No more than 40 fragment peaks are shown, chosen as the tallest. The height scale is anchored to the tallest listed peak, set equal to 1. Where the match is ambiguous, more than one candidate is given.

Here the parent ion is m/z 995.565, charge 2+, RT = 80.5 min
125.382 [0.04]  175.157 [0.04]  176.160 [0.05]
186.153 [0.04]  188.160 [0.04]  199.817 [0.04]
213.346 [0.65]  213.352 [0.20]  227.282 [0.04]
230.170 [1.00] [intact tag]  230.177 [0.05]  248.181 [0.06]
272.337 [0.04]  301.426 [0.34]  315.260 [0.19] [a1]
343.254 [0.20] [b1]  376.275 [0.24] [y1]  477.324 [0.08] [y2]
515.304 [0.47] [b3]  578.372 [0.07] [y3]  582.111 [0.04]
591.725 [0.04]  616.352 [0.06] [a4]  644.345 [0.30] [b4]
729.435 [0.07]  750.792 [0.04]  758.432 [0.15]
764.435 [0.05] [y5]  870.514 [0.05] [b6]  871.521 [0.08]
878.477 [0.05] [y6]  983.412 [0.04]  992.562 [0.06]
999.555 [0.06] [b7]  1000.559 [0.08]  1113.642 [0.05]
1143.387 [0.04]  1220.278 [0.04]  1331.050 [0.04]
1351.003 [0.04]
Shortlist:
1) [+229.1629]-IGDEILEINGETTK[+229.1629], very high
Mods: a TMT 6/10/11-plex tag on the N-terminus and a TMT 6/10/11-plex tag on K14 | Bonds covered: 10 of 13 | Species: Mus musculus | Measured neutral mass: 1989.115 Da

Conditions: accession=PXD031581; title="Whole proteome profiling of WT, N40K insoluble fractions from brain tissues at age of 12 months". In terms of species, the sample is from Mus musculus. Sample conditions: run type: fraction series; material: hippocampus; time: 12 months of age; extract: RIPA-insoluble fraction (8 M urea, 2% SDS); tmt mix: wild type and N40K transgenic; fraction: 35. Peptides were generated by digestion with trypsin. MS/MS on Q Exactive HF, fragmentation by HCD.